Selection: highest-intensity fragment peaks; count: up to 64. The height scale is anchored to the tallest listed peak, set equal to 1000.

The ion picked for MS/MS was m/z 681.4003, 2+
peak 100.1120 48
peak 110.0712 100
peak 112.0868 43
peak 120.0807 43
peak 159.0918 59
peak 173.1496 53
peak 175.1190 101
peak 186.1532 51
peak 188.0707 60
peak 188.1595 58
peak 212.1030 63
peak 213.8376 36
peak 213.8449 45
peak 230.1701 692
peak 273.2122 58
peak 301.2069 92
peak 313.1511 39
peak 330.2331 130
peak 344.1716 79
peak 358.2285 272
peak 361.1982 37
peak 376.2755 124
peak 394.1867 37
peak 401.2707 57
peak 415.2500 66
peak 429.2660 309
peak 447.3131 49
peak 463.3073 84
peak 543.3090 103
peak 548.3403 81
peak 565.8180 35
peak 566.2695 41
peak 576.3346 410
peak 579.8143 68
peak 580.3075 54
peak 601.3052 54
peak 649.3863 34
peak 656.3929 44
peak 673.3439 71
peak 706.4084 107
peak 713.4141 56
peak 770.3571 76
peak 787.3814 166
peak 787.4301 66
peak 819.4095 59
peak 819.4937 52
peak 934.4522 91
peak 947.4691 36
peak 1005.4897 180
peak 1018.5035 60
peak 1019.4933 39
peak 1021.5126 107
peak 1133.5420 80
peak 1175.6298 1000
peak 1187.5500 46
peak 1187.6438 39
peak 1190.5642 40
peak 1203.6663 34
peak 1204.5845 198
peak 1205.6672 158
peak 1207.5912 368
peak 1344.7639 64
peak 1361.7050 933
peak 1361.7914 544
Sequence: (tmt)-ANQLGWSK(tmt) - fairly high
Calculated monoisotopic mass: 1360.7869 Da; Error: -0.6 ppm; Intensity explained: 25%; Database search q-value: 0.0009; Species: Homo sapiens; Order taken from the database: none
Labelled peaks:
W immonium: 159.09
cleaved tag: 230.17
a1: 273.21
b1: 301.21
y1: 376.28
b2: 415.25
y2: 463.31
b3: 543.31
y3: 649.39
b4: 656.39
y4: 706.41
b5: 713.41
y5: 819.49
p: 1361.79

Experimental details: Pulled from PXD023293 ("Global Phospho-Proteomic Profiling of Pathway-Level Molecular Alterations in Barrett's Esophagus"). Sampled organism(s): Homo sapiens. Biopsies lysed in 8 M urea, homogenized, reduced/alkylated, trypsin digested, TMT-11plex labelled and pooled; offline reverse-phase fractionation (discovery cohort); TiO2 phosphopeptide enrichment; Easy nLC 1200 nanoflow LC on Q Exactive HF-X, HCD; MaxQuant search. Sample details: material: esophageal biopsy; multiplexed: Barrett's esophagus, paired adjacent normal and non-Barrett's control biopsies. The digesting enzyme was trypsin. Source instrument: Q Exactive HF-X. Fragment peaks have been charge-reduced to 1+ wherever their charge could be determined.